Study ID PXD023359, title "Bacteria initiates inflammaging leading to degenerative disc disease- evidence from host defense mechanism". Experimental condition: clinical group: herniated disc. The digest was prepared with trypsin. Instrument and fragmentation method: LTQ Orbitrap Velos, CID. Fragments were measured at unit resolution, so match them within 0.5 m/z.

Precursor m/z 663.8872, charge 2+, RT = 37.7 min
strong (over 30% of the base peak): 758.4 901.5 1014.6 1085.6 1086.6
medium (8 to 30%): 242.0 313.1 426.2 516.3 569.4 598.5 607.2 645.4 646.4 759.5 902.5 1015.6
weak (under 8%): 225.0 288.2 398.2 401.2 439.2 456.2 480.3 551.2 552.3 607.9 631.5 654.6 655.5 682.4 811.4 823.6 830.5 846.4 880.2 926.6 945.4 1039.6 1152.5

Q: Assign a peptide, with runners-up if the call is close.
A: IQAIE(me)LEDLLR (90%)

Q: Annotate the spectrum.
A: 225.0: b2-NH3 | 242.0: b2 | 288.2: y2 | 313.1: b3 | 398.2: a4 | 401.2: y3 | 426.2: b4 | 516.3: y4 | 551.2: b5-H2O | 552.3: b5-NH3 | 569.4: b5 | 598.5: y10-H2O++ | 607.2: y10++ | 645.4: y5 | 682.4: b6 | 758.4: y6 | 759.5: y6 isotope | 811.4: b7 | 901.5: y7 | 902.5: y7 isotope | 926.6: b8 | 1014.6: y8 | 1015.6: y8 isotope | 1039.6: b9 | 1085.6: y9 | 1086.6: y9 isotope | 1152.5: b10

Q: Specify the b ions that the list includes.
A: b2, b3, b4, b5, b6, b7, b8, b9 and b10.